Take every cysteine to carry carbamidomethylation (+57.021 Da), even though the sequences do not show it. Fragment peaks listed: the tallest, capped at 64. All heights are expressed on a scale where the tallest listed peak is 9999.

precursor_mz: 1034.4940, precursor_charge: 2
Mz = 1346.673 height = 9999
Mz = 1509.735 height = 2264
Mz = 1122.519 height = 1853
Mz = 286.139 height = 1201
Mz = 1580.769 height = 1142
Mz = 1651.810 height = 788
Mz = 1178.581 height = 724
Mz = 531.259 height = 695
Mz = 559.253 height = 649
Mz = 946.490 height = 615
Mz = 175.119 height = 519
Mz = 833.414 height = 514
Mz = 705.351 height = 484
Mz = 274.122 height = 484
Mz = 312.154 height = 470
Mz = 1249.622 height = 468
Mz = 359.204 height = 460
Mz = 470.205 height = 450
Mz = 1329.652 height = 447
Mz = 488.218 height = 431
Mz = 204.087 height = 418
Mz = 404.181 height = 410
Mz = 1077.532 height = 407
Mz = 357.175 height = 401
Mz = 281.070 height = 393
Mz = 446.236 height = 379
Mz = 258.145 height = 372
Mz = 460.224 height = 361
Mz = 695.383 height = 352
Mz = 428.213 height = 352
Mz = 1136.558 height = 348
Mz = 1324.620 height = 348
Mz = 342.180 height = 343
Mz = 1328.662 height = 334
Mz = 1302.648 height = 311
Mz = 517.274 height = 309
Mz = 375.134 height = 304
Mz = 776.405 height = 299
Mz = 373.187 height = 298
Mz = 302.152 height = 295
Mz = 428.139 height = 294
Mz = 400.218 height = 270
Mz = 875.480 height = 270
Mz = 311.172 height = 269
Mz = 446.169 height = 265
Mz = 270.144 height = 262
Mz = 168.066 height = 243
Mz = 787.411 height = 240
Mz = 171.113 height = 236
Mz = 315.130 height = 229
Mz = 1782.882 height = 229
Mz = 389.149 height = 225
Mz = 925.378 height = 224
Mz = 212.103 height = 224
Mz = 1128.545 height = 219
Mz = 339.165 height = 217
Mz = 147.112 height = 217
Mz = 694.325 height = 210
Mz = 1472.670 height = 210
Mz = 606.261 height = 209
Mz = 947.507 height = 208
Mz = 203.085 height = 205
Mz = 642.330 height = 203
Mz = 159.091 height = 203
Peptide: DGIMAAYPATMLQSTASPSR
Match confidence: very strong, 99%
Other contenders: none close
Elemental formula: C87H142N24O30S2
Cleavages seen: 15 of 19
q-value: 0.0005
Residues whose order the peaks leave open: D1-I3, S14-T15, P18-S19
Peak assignments: 175.12 [y1], 359.20 [y3], 446.24 [y4], 517.27 [y5], 705.35 [y7], 833.41 [y8], 946.49 [y9], 1077.53 [y10], 1178.58 [y11], 1249.62 [y12], 1346.67 [y13], 1509.74 [y14], 1580.77 [y15], 1651.81 [y16], 286.14 [b3], 488.22 [b5], 559.25 [b6], 342.18 [y3-17], 1328.66 [y13-18], 1329.65 [y13-17], 470.21 [b5-18], 258.15 [a3], 460.22 [a5], 531.26 [a6], 171.11 [internal GI], 203.09 [internal MA], 270.14 [internal PAT], 274.12 [internal MAA], 302.15 [internal GIM], 357.18 [internal TASP], 642.33 [internal PATMLQ]

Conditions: Sample from Ovis aries. Recorded for this sample: strain: hair sheep. Enzymatic digestion was performed using trypsin. Measurements were performed with Q Exactive Plus as the instrument.